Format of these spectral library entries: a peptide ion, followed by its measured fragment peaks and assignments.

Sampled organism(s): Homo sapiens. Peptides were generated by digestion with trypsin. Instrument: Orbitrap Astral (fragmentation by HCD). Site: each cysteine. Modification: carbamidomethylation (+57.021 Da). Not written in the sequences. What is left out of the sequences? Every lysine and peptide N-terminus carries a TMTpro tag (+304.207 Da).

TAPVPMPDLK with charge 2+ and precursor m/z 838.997
110.072(143),156.164(111)
157.163(149),159.112(128)
169.133(146),197.129(94)
229.099(113),230.170(338)
233.179(256),258.091(125)
305.214(233) cleaved tag,323.224(263)
344.192(89),362.236(107)
378.272(100),388.285(107)
388.744(284),406.261(700) b1
436.253(143),438.263(87)
441.178(103) internal PMPD,449.303(138) a2
451.320(290) y1,459.288(187) b2-H2O
469.591(241),469.926(310)
477.299(999) b2,513.612(147)
518.271(154),551.296(129)
556.286(215),556.621(855)
564.405(547) y2,574.295(144)
574.349(159) b3,580.299(985)
580.637(96),620.361(95)
645.423(664) a4,647.848(392)
673.421(534) b4,681.375(108)
700.366(85),703.884(91)
704.391(150),769.910(165)
776.482(915) y4,822.281(136)
834.427(540),850.457(106)
869.442(176),869.944(297)
889.465(86),901.513(184) b6
935.472(265),970.982(90)
986.504(108),1004.579(998) y6
1113.591(180) b8,1200.702(149) y8
1271.729(91) y9,1515.859(127)
1520.877(100),1522.863(132)
Match confidence: very high, 99%

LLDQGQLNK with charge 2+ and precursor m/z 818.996
110.071(71),230.169(501)
232.176(191),233.178(230)
299.169(69) internal GQL,305.214(510) cleaved tag
388.286(223),390.306(239) a1
391.261(95),403.217(95)
418.301(342) b1,419.257(233)
451.320(999) y1,478.298(186)
488.278(142),506.290(413)
531.382(303) b2,565.360(257) y2
579.377(213),591.378(160)
601.365(88),619.375(719)
646.411(254) b3,663.439(91)
678.446(293) y3,738.453(101)
742.446(271),766.436(553)
774.469(79) b4,806.100(79)
808.446(180),810.003(108)
829.399(79),831.484(128) b5
848.517(105),863.529(196) y5
871.489(248),878.458(138)
895.484(557),931.552(105) a6
959.549(263) b6,974.559(129) y6-NH3
991.587(431) y6,1018.558(285)
1030.546(94),1058.546(242)
1131.628(131),1180.492(72)
1186.610(229),1219.696(103) y8
1224.244(133),1332.723(73)
1459.779(79),1459.827(92)
1474.816(222),1475.846(157)
1476.779(261),1477.792(574)
1478.874(83),1480.787(117)
1480.878(230),1481.794(269)
1482.835(126),1482.897(104)
Match confidence: very high, 99%